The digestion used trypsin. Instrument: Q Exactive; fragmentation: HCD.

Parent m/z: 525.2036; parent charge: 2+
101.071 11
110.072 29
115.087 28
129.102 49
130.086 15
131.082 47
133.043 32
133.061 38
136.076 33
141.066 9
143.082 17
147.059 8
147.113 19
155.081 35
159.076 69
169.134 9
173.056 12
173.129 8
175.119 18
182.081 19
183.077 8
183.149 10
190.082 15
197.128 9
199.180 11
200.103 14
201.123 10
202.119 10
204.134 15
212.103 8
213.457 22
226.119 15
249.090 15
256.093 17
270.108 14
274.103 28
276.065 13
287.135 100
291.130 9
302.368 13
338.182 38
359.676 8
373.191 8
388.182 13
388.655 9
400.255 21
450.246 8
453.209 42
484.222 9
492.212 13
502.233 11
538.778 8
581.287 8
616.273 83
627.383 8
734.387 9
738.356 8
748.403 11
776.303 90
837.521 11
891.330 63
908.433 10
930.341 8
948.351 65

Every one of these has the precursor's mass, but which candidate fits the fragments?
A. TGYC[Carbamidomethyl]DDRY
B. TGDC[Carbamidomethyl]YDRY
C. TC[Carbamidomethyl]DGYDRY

Answer: B
Matched b and y ions per candidate: 6 for A, 10 for B and 5 for C.

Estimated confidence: high
Marked peaks: {"182.081": "y1", "338.182": "y2", "453.209": "y3", "616.273": "y4", "776.303": "y5", "388.655": "y5++", "891.330": "y6", "948.351": "y7", "159.076": "b2", "274.103": "b3", "930.341": "y7-H2O", "141.066": "b2-H2O", "256.093": "b3-H2O", "131.082": "a2", "173.056": "int GD", "276.065": "int DC[Carbamidomethyl]", "133.043": "imm C(cam)", "136.076": "imm Y"}